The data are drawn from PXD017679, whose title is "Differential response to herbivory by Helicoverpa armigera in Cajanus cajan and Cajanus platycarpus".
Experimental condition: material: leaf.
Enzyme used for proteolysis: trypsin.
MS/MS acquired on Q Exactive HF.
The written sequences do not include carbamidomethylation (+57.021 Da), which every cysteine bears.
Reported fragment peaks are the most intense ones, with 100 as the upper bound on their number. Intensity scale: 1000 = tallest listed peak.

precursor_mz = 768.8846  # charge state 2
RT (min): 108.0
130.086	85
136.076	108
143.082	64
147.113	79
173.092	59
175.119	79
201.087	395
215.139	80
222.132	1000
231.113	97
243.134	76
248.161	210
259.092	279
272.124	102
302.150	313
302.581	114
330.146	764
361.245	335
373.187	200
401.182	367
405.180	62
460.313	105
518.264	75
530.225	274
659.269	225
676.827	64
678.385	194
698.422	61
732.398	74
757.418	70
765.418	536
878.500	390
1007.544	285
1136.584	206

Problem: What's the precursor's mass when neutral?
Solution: Neutral mass = 2 × (m/z − 1.00728) = 1535.755 Da.

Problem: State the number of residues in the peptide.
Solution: 14 residues.

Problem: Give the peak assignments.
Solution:
147.113 → y1
248.161 → y2
361.245 → y3
460.313 → y4
678.385 → y6
765.418 → y7
878.500 → y8
1007.544 → y9
1136.584 → y10
330.146 → b3
401.182 → b4
530.225 → b5
659.269 → b6
130.086 → y1-NH3
231.113 → a2
302.150 → a3
373.187 → a4
143.082 → AA internal
173.092 → AE-CO internal
201.087 → AE internal
215.139 → LT internal
243.134 → EI internal
259.092 → EE internal
272.124 → AAE internal
405.180 → SSMV internal

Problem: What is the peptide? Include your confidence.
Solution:
* [Gln->pyro-Glu]-QFAAEEISSMVLTK, probability 0.99

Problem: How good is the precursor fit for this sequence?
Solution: +0.3 ppm, based on a calculated m/z of 768.8843.